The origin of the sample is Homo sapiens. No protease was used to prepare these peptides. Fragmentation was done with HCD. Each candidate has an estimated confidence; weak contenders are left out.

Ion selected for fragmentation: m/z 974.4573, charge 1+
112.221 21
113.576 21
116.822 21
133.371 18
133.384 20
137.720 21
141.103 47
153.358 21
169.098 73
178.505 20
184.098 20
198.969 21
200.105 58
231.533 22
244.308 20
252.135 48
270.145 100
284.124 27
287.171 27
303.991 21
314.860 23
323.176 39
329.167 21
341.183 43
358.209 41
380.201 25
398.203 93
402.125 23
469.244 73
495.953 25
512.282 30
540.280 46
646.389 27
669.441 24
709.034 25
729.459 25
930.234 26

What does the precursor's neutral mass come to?
It is 973.450 Da, since (m/z − 1.00728) × 1 gives that value.

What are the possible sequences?
APTAQATEW
Estimated probability: 98%
Competing matches: none close

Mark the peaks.
141.103  a2
169.098  b2
270.145  b3
323.176  b4-H2O
341.183  b4
398.203  int. PTAQ
469.244  b5
512.282  a6
540.280  b6